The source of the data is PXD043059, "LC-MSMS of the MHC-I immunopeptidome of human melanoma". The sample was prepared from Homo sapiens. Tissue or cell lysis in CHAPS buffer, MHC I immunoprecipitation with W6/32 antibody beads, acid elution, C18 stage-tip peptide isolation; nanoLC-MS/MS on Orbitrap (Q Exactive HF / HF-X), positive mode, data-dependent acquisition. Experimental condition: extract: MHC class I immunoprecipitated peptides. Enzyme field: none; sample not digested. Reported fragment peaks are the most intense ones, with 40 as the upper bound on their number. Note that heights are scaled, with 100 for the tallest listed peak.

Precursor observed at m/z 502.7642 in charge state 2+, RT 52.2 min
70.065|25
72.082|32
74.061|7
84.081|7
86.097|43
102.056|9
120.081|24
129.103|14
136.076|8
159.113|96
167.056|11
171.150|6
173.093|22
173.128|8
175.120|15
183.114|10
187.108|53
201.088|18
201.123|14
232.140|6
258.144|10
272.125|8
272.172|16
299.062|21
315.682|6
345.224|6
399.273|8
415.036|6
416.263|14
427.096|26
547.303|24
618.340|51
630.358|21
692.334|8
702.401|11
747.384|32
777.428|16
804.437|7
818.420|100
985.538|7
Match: SVAEAMALGR - 0.99
Calculated monoisotopic mass: 1003.5121 Da
Precursor mass error: +1.8 ppm
Share of listed intensity explained: 65%
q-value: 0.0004
Organism: Homo sapiens
Neutral mass: 1003.514 Da
Peak annotations: [(72.082, "V immonium"), (86.097, "L/I immonium"), (102.056, "E immonium"), (159.113, "a_2"), (173.093, "int. AE-CO"), (175.120, "y_1"), (187.108, "b_2"), (201.088, "int. AE"), (232.140, "y_2"), (258.144, "b_3"), (272.125, "int. AEA"), (345.224, "y_3"), (416.263, "y_4"), (547.303, "y_5"), (618.340, "y_6"), (747.384, "y_7"), (818.420, "y_8")]